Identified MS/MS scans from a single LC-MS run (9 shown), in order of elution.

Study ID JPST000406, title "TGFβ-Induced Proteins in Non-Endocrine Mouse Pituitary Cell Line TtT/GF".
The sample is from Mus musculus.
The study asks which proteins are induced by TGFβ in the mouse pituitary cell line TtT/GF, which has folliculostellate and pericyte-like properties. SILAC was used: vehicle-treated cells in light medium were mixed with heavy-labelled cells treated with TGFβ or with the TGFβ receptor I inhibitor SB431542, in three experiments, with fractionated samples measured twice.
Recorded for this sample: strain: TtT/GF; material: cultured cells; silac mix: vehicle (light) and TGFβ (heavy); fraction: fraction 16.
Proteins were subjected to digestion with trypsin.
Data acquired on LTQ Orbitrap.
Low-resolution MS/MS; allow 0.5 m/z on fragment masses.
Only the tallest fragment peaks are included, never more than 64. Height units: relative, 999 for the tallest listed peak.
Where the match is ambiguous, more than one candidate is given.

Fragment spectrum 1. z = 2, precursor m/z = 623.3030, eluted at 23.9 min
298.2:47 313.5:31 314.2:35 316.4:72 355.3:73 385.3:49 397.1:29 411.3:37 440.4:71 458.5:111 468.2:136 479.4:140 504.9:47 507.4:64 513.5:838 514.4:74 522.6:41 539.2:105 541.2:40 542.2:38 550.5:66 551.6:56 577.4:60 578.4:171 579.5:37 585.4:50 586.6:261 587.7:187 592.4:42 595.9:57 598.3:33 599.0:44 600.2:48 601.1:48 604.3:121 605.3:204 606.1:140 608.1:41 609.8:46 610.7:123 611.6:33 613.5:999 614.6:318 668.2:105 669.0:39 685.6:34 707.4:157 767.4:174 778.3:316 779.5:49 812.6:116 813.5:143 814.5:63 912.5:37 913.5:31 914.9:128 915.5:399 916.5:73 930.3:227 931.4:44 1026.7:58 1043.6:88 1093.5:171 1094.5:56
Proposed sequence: AMQHAEVYYK[Label:13C(6)], 99%
Modifications: a heavy SILAC label on K10
Elemental formula: C50[13C]6H82N14O16S
Stretches of unproven order: A1-M2
Peaks accounted for: 298.2 (y2-H2O), 314.2 (b3-NH3), 316.4 (y2), 458.5 (y7 2+), 468.2 (b4), 479.4 (y3), 513.5 (y8-H2O 2+), 539.2 (b5), 578.4 (y4), 579.5 (y4 iso1), 668.2 (b6), 707.4 (y5), 767.4 (b7), 778.3 (y6), 912.5 (b8-H2O), 915.5 (y7), 916.5 (y7 iso1), 930.3 (b8), 931.4 (b8 iso1), 1043.6 (y8), 1093.5 (b9), 1094.5 (b9 iso1)

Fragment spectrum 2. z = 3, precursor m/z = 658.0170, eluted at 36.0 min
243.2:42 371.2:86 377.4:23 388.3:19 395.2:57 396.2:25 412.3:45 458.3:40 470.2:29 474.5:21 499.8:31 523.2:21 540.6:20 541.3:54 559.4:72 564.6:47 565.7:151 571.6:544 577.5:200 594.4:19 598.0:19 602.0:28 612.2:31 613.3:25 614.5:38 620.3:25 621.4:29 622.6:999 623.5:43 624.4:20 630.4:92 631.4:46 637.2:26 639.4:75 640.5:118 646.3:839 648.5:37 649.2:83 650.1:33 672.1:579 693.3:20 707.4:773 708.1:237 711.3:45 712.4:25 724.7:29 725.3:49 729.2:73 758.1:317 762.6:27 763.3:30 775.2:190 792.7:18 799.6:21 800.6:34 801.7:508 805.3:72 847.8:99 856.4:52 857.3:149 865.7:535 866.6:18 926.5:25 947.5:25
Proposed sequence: LEQSTAVPAQPHWDK[Label:13C(6)]PR[Label:13C(6)], 99%
Modifications: a heavy SILAC label on K15 and a heavy SILAC label on R17
Elemental formula: C75[13C]12H134N26O26
Stretches of unproven order: L1-E2, P8-Q10, P11-D14, P16-R17
Peaks accounted for: 243.2 (b2), 371.2 (b3), 412.3 (y3), 458.3 (b4), 541.3 (b5-H2O), 559.4 (b5), 565.7 (b15 3+ or y9-NH3 2+), 577.5 (y15 3+), 622.6 (y10 2+), 630.4 (b6 or b12 2+), 672.1 (y11 2+), 707.4 (y12 2+), 758.1 (y13 2+), 801.7 (y14 2+), 847.8 (b15 2+), 865.7 (y15 2+), 947.5 (y7)

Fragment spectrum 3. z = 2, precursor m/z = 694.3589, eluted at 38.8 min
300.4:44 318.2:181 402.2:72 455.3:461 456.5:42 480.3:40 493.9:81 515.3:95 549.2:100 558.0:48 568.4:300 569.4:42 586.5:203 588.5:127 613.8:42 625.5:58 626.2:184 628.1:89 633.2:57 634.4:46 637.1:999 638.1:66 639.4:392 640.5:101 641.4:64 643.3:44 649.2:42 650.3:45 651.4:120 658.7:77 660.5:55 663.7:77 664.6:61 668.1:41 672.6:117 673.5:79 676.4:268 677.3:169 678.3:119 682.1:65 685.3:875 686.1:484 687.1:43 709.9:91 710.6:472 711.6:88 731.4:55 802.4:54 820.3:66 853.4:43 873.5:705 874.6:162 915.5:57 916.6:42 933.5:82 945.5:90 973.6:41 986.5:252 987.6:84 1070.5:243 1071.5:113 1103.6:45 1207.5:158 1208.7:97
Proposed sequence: DTGQLYAALHHR[Label:13C(6)], 99%
Modifications: a heavy SILAC label on R12
Elemental formula: C54[13C]6H92N20O18
Stretches of unproven order: none
Peaks accounted for: 318.2 (y2), 402.2 (b4), 455.3 (y3), 456.5 (y3 iso1), 493.9 (y8 2+), 515.3 (b5), 558.0 (y9 2+), 568.4 (y4), 569.4 (y4 iso1), 586.5 (y10 2+), 628.1 (y11-H2O 2+), 637.1 (y11 2+), 639.4 (y5), 640.5 (y5 iso1), 660.5 (b6-H2O), 685.3 (prec-H2O 2+), 710.6 (y6), 711.6 (y6 iso1), 731.4 (b7-H2O), 802.4 (b8-H2O), 820.3 (b8), 873.5 (y7), 874.6 (y7 iso1), 915.5 (b9-H2O), 933.5 (b9), 986.5 (y8), 987.6 (y8 iso1), 1070.5 (b10), 1071.5 (b10 iso1), 1207.5 (b11)

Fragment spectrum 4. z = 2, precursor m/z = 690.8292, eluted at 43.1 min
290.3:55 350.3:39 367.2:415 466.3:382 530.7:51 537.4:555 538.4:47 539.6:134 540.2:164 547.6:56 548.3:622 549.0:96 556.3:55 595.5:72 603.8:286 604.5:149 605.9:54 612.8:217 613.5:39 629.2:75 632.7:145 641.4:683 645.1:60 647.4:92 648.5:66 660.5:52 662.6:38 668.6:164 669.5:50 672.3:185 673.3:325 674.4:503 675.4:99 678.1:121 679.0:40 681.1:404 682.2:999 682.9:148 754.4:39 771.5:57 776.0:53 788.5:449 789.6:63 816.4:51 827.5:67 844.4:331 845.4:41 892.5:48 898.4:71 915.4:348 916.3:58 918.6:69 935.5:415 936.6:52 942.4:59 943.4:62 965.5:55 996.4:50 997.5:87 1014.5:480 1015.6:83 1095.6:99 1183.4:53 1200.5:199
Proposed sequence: VGEC[Carbamidomethyl]FNHAVWR[Label:13C(6)], 99%
Modifications: carbamidomethylation on C4 and a heavy SILAC label on R11
Elemental formula: C55[13C]6H87N19O16S
Stretches of unproven order: none
Peaks accounted for: 350.3 (y2-NH3), 367.2 (y2), 466.3 (y3), 537.4 (y4), 538.4 (y4 iso1), 548.3 (y8 2+), 603.8 (y9-H2O 2+), 612.8 (y9 2+), 641.4 (y10 2+), 674.4 (y5), 675.4 (y5 iso1), 682.2 (prec-H2O 2+), 788.5 (y6), 789.6 (y6 iso1), 816.4 (a7), 844.4 (b7), 845.4 (b7 iso1), 898.4 (b8-NH3), 915.4 (b8), 916.3 (b8 iso1), 935.5 (y7), 936.6 (y7 iso1), 996.4 (b9-H2O), 997.5 (b9-NH3), 1014.5 (b9), 1015.6 (b9 iso1), 1095.6 (y8), 1200.5 (b10)

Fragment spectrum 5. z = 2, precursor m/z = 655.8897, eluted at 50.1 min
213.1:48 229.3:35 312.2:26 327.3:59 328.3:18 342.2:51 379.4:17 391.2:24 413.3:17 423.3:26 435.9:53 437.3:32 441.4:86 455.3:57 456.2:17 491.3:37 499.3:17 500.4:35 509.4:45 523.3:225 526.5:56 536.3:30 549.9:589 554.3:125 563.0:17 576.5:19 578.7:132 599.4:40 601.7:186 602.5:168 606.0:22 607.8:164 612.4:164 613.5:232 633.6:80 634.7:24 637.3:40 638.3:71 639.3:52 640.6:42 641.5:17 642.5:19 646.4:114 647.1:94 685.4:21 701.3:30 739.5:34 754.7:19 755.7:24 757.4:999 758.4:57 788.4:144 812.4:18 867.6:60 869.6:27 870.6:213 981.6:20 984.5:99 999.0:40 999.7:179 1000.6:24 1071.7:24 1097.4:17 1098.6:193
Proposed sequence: LVVELPHPVSSK[Label:13C(6)], 99%
Modifications: a heavy SILAC label on K12
Elemental formula: C54[13C]6H101N15O17
Stretches of unproven order: P6-H7, P8-V9, S11-K12
Peaks accounted for: 213.1 (b2), 312.2 (b3), 327.3 (y3), 423.3 (b4-H2O), 435.9 (y8 2+), 441.4 (b4), 500.4 (y9 2+), 523.3 (y5), 549.9 (y10 2+), 554.3 (b5), 599.4 (y11 2+), 647.1 (prec-H2O 2+), 739.5 (y7-H2O), 757.4 (y7), 758.4 (y7 iso1), 788.4 (b7), 867.6 (b8-H2O), 870.6 (y8), 981.6 (y9-H2O), 984.5 (b9), 999.7 (y9), 1000.6 (y9 iso1), 1071.7 (b10), 1098.6 (y10)

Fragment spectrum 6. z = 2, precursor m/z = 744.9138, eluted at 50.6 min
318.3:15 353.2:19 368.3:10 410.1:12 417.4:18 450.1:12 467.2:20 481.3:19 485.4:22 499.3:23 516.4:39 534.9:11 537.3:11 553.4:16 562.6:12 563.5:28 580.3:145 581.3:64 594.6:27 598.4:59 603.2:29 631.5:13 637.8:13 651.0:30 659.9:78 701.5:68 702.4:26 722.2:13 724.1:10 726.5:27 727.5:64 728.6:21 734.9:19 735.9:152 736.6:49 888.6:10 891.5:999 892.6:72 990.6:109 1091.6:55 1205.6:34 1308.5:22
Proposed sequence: AVINTVPYDVVHR[Label:13C(6)], 99%
Modifications: a heavy SILAC label on R13
Elemental formula: C61[13C]6H107N19O19
Stretches of unproven order: A1-V2, P7-D9, V10-R13
Peaks accounted for: 481.3 (b5-H2O), 516.4 (y4), 580.3 (b6-H2O), 598.4 (b6), 651.0 (y11-H2O 2+), 659.9 (y11 2+), 735.9 (prec-H2O 2+), 891.5 (y7), 892.6 (y7 iso1), 990.6 (y8), 1091.6 (y9), 1205.6 (y10)

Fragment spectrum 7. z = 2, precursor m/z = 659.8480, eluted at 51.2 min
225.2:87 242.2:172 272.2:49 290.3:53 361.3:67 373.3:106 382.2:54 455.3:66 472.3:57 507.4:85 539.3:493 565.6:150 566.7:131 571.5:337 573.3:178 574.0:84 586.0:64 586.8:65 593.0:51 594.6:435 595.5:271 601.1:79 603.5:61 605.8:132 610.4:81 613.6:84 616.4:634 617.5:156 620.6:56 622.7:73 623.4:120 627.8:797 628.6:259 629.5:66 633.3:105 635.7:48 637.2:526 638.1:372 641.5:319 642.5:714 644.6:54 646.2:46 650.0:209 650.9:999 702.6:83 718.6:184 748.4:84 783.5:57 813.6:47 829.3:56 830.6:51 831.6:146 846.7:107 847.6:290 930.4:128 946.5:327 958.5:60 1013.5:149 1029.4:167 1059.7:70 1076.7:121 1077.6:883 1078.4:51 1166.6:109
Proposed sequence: LQMVEM[Oxidation]PLAHK[Label:13C(6)], 99%
Modifications: oxidation on M6 and a heavy SILAC label on K11
Elemental formula: C51[13C]6H97N15O16S2
Stretches of unproven order: P7-L8
Peaks accounted for: 225.2 (b2-NH3), 242.2 (b2), 272.2 (y2-H2O), 290.3 (y2), 361.3 (y3), 373.3 (b3), 455.3 (b4-NH3), 472.3 (b4), 539.3 (y9 2+), 571.5 (y5), 603.5 (y10 2+), 650.9 (prec-H2O 2+), 718.6 (y6), 748.4 (b6), 830.6 (y7-NH3), 847.6 (y7), 946.5 (y8), 958.5 (b8), 1029.4 (b9), 1059.7 (y9-H2O), 1077.6 (y9), 1078.4 (y9 iso1), 1166.6 (b10)

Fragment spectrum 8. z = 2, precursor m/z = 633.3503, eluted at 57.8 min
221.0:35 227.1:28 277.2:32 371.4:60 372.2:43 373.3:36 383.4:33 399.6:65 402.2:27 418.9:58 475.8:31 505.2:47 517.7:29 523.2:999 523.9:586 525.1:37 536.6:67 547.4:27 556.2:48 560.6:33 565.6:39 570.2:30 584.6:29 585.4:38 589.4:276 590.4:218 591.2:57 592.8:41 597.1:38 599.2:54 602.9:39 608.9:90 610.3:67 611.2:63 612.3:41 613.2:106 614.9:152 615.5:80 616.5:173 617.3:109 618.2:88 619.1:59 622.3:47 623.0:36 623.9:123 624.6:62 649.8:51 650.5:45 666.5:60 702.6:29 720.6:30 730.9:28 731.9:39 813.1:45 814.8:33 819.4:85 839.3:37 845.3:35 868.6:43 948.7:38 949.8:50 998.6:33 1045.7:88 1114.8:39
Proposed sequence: GYPEVALHFVK[Label:13C(6)], 99%
Modifications: a heavy SILAC label on K11
Elemental formula: C55[13C]6H90N14O15
Stretches of unproven order: G1-Y2, A6-K11
Peaks accounted for: 523.2 (y9 2+), 589.4 (a6), 599.2 (b6-H2O), 720.6 (y6), 819.4 (y7), 948.7 (y8), 1045.7 (y9)

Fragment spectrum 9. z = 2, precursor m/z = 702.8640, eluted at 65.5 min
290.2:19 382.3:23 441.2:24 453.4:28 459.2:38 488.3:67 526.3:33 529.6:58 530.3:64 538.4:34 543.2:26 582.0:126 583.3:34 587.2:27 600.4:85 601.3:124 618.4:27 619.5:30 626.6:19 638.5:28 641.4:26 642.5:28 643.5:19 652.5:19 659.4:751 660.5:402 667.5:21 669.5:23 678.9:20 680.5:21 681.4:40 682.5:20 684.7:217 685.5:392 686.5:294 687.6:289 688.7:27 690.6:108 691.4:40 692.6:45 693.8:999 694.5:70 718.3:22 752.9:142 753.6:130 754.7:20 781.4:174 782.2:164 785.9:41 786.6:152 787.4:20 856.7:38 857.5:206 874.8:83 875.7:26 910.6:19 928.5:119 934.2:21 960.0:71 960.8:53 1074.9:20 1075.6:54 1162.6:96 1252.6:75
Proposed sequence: ELSFAAVSFYHK[Label:13C(6)], 99%
Modifications: a heavy SILAC label on K12
Elemental formula: C61[13C]6H95N15O18
Stretches of unproven order: none
Peaks accounted for: 290.2 (y2), 453.4 (y3), 459.2 (b4-H2O), 530.3 (b5-H2O), 538.4 (y9 2+), 582.0 (y10 2+), 583.3 (y4-NH3), 600.4 (y4), 601.3 (b6-H2O), 619.5 (b6), 638.5 (y11 2+), 693.8 (prec-H2O 2+), 718.3 (b7), 786.6 (y6), 857.5 (y7), 928.5 (y8), 1075.6 (y9), 1162.6 (y10), 1252.6 (b11)